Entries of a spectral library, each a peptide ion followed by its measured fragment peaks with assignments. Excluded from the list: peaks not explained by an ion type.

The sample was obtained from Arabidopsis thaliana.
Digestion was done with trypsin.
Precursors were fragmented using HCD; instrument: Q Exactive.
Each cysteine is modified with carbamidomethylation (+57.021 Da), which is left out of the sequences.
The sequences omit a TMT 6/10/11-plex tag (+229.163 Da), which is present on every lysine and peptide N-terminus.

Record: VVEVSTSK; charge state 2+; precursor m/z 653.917
230.175 100 tag ion
301.250 30 a1
329.247 40 b1
376.286 26 y1
428.317 22 b2
463.319 8 y2
557.363 33 b3
564.369 12 y3
651.406 21 y4
656.431 9 b4
743.467 6 b5
750.471 13 y5
879.523 16 y6
978.591 23 y7
Certainty: 0.99

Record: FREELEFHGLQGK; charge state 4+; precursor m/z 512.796
110.073 100 imm. H
120.083 21 imm. F
230.173 16 tag ion
376.281 22 y1
396.221 5 b4^2+
433.304 33 y2
439.904 10 b8^3+
452.766 4 b5^2+
458.912 7 b9^3+
459.246 9 b9^3+ isotope
517.287 36 b6^2+
544.337 16 y3-NH3
561.366 21 y3
590.822 42 b7^2+
645.356 5 b3-NH3
659.350 4 b8^2+
659.854 4 b8^2+ isotope
687.866 9 b9^2+
688.368 10 b9^2+ isotope
731.478 7 y5
1033.564 11 b6
1180.645 4 b7
Certainty: 0.99

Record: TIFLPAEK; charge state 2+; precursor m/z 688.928
120.080 12 imm. F
230.169 77 tag ion
303.222 11 a1
331.216 37 b1
376.274 34 y1
416.305 10 a2
426.291 5 b2-H2O
444.301 35 b2
505.316 11 y2
563.373 11 a3
576.349 8 y3
591.368 61 b3
673.405 100 y4
676.458 12 a4
704.451 40 b4
786.487 17 y5
933.556 16 y6
1046.642 8 y7
Certainty: 0.99